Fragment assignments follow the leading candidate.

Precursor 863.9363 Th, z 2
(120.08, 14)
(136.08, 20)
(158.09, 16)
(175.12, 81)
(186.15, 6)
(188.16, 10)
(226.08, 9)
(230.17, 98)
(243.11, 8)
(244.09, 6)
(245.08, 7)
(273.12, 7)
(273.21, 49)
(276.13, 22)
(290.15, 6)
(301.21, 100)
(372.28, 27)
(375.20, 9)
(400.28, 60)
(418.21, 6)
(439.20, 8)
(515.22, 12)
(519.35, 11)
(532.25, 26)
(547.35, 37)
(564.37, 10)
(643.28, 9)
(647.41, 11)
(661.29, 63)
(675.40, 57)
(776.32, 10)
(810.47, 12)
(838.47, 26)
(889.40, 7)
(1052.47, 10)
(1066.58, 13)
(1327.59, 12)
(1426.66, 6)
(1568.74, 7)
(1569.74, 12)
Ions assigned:
y1: 175.12
y2: 290.15
y3: 418.21
y4: 532.25
y5: 661.29
y6: 776.32
y7: 889.40
y8: 1052.47
y10: 1327.59
y11: 1426.66
b1: 301.21
b2: 400.28
b3: 547.35
b4: 675.40
b5: 838.47
b7: 1066.58
y1-NH3: 158.09
y2-NH3: 273.12
y4-NH3: 515.22
y5-H2O: 643.28
a1: 273.21
a2: 372.28
a3: 519.35
a4: 647.41
a5: 810.47
int(EN-H2O): 226.08
int(NQ): 243.11
int(EN): 244.09
int(DE): 245.08
int(FQ): 276.13
int(VFQ): 375.20
int(FQY): 439.20
immonium F: 120.08
immonium Y: 136.08
intact tag: 230.17
Interpretation: (+229.16)-AVFQYIDENQDR - secure
Modifications: a TMT 6/10/11-plex tag on the N-terminus
Molecular formula: C73[13C]4H116N19[15N]O25
Explained intensity: 95%
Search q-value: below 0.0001
Protein match: Cytosolic non-specific dipeptidase (Cndp2, Q9D1A2)
Residues: 6-17
Precursor neutral mass: 1725.858 Da
Order taken from the database: none

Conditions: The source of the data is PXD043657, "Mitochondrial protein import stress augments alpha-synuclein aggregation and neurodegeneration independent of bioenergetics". The material is from Mus musculus. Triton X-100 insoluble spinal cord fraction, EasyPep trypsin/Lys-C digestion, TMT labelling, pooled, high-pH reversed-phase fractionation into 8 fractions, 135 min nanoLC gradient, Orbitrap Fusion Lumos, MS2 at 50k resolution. Recorded for this sample: material: spinal cord, Triton X-100 insoluble fraction; extract: 0.5% Triton X-100 insoluble fraction. Protease used: trypsin. Mass spectrometer used: Orbitrap Fusion Lumos.